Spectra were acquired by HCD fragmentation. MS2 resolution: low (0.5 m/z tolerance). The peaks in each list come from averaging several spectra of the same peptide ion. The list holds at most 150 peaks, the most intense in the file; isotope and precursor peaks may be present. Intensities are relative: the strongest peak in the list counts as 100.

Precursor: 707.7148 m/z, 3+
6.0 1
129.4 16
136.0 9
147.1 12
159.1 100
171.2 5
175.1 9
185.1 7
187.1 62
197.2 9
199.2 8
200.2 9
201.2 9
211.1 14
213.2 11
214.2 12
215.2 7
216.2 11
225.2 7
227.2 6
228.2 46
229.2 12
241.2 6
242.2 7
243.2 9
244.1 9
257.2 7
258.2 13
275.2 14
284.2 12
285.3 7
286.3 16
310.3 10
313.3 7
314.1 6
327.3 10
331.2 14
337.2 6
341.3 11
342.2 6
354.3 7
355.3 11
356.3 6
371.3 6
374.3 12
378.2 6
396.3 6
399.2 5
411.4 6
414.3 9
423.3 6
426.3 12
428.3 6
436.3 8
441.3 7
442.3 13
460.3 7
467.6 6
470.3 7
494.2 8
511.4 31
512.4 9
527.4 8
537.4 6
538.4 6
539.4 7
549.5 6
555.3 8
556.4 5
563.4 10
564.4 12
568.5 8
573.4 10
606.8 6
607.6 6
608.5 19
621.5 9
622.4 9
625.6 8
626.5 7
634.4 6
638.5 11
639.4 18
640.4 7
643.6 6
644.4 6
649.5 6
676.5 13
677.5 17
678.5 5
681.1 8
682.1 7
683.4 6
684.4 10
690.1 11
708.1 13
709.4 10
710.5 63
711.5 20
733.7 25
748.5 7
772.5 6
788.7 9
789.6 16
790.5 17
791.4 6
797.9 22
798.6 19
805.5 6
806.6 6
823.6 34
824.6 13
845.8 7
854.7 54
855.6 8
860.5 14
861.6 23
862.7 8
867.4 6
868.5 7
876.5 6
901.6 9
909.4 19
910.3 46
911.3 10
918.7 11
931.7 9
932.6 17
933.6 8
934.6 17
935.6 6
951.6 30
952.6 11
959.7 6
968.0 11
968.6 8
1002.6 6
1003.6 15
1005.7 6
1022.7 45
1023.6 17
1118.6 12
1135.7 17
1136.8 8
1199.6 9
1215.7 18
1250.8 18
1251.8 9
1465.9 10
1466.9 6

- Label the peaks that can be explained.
  159.1 is a2; 710.5 is y6; 187.1 is b2; 854.7 is y15 2+; 1022.7 is y9; 823.6 is y7; 511.4 is y4; 951.6 is y8; 733.7 is y13 2+; 797.9 is y14 2+; 711.5 is y6 M+1; 639.4 is y5; 1250.8 is y11; 1023.6 is y9 M+1; 1135.7 is y10; 934.6 is y8-NH3; 286.3 is b3; 275.2 is y2; 824.6 is y7 M+1; 258.2 is a3 or y2-NH3; 147.1 is y1; 374.3 is y3; 690.1 is y12 2+; 968.0 is y17 2+; 952.6 is y8 M+1; 918.7 is y16 2+; 1465.9 is y13; 414.3 is b4; 512.4 is y4 M+1; 1251.8 is y11 M+1; 527.4 is b5; 568.5 is y10 2+; 1136.8 is y10 M+1; 640.4 is y5 M+1; 257.2 is y2-H2O; 935.6 is y8-NH3 M+1; 1466.9 is y13 M+1; 805.5 is y7-H2O; 396.3 is b4-H2O

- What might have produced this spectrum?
  1. SVVQLESQDLAQIAQHVQK | 99%

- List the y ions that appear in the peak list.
  y1, y2, y3, y4, y5, y6, y7, y8, y9, y10, y11, y12, y13, y14, y15, y16 and y17.

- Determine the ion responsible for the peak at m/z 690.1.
  At m/z 690.1 the ion is y12 2+, which denotes the last 12 residues (QDLAQIAQHVQK), charge 2+.

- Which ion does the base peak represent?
  Identity of m/z 159.1: a2 - the first 2 residues (SV), charge 1+, minus CO.

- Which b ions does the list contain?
  b2, b3, b4 and b5.